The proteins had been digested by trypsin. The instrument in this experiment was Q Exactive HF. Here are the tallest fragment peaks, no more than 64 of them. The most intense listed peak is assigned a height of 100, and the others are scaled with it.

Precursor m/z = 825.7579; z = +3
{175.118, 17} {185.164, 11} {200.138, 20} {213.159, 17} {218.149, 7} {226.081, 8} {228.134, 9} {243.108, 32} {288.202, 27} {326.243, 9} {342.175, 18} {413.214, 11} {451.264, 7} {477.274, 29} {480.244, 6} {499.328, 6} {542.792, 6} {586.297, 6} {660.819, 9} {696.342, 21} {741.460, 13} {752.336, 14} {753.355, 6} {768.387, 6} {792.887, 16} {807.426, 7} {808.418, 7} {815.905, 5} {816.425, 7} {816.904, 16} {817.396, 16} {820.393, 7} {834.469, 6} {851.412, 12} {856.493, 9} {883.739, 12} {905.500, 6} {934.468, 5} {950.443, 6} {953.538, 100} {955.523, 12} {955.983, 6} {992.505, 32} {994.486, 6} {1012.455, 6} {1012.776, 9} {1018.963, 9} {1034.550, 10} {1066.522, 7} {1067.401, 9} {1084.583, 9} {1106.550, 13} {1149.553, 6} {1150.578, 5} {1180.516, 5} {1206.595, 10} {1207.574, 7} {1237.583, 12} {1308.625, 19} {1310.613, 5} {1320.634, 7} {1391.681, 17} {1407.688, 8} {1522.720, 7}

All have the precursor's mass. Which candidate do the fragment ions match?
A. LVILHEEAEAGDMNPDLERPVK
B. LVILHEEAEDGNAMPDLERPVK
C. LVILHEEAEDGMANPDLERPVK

B. A count of matched b and y ions gives 13 for A, 20 for B and 14 for C.

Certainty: 0.99
What each peak is: a2 185.164, b2 213.159, int GNA 243.108, b3 326.243, y8(2+) 477.274, y4 499.328, y9(2+) 542.792, b12(2+) 660.819, b13(2+) 696.342, y6 741.460, b14-17(2+) 753.355, b7 834.469, y7 856.493, b8 905.500, y17(2+) 950.443, y8 953.538, y18(2+) 1018.963, b9 1034.550, y19-18(2+) 1066.522, y9 1084.583, b20-18(2+) 1106.550, b11 1206.595, b12 1320.634, b13 1391.681, b14 1522.720